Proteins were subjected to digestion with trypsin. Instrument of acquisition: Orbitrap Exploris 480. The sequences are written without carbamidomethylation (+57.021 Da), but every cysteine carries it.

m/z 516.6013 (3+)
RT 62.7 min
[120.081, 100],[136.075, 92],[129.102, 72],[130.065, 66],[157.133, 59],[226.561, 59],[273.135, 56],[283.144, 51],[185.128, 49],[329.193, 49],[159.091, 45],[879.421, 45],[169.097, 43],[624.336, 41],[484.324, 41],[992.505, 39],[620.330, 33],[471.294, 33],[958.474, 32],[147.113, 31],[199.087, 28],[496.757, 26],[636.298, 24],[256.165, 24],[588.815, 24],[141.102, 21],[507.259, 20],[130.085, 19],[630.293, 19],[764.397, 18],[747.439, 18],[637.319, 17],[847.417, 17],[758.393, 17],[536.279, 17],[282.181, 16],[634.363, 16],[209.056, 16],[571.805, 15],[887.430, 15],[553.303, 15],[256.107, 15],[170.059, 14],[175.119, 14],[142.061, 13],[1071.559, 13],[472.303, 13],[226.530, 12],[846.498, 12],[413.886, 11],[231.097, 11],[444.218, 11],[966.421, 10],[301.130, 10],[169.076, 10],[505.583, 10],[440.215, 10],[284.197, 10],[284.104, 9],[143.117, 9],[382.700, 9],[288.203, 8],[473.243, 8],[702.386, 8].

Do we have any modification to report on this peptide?
No, there is none to report.

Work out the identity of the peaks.
m/z 129.102: y1-H2O
m/z 130.085: y1-NH3
m/z 147.113: y1
m/z 159.091: immonium W
m/z 256.165: AAI internal
m/z 273.135: a2
m/z 284.104: b2-NH3
m/z 301.130: b2
m/z 382.700: y6++
m/z 440.215: y7++
m/z 496.757: y8++
m/z 507.259: y4
m/z 553.303: y9++
m/z 588.815: y10++
m/z 624.336: y11++
m/z 636.298: y5
m/z 764.397: y6
m/z 879.421: y7
m/z 992.505: y8

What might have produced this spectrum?
1. NWAAILDKETCVK [99%]

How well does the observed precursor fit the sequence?
Expected m/z 516.6011; deviation +0.5 ppm.

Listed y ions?
y1, y4, y5, y6, y7, y8, y9, y10 and y11.

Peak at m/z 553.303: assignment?
Peak m/z 553.303 -> y9++: the last 9 residues (ILDKETCVK), charge 2+.